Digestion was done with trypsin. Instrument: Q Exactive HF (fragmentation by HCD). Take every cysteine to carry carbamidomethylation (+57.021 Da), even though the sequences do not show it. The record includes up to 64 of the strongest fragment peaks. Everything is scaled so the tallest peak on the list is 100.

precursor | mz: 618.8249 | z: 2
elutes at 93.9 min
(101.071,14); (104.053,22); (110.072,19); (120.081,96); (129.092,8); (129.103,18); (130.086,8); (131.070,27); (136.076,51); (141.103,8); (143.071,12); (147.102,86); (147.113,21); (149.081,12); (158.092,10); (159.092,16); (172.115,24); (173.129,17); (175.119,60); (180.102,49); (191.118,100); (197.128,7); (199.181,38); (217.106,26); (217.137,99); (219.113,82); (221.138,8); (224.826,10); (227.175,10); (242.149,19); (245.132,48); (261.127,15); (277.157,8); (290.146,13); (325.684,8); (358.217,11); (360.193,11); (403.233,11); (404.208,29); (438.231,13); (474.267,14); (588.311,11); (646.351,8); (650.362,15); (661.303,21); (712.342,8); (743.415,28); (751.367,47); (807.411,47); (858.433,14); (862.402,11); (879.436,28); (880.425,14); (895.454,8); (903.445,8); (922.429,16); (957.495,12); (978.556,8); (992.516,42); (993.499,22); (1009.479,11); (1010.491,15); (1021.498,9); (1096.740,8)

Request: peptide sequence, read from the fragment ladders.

The precursor at m/z 618.8249 with charge 2+ has a neutral mass of 1235.635 Da.

y series, C-terminal end first, starting from the mass of water plus a proton (19.018):
y1 175.119: +156.101 = R
y2 290.146: +115.027 = D
y3 403.233: +113.087 = L/I
y4 474.267: +71.034 = A
y5 588.311: +114.044 = N
y6 751.367: +163.056 = Y
y7 879.436: +128.069 = Q
y8 992.516: +113.080 = L/I
Intact peptide (MH+) less the final y ion: 244.13 = a gap consistent with F + P, or L/I + M

b series, reading in from the N-terminus, initial value a proton (1.007):
b2 245.132: +244.125 = a gap consistent with F + P, or L/I + M
b3 358.217: +113.085 = L/I

So far the sequence reads (244.125 Da)LQYNALDR, with masses in place of the unread parts. L stands for leucine or isoleucine, which have the same mass.

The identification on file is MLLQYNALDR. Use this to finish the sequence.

244.125 Da is ML, whose residues add up to 244.125.
Whole peptide: calculated 1235.633 Da, measured 1235.635.

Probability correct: 0.99
Peak identities: 175.119 is y(1); 290.146 is y(2); 403.233 is y(3); 474.267 is y(4); 588.311 is y(5); 751.367 is y(6); 879.436 is y(7); 992.516 is y(8); 245.132 is b(2); 358.217 is b(3); 158.092 is y(1)-NH3; 862.402 is y(7)-NH3; 217.137 is a(2); 101.071 is imm(Q); 104.053 is imm(M); 136.076 is imm(Y)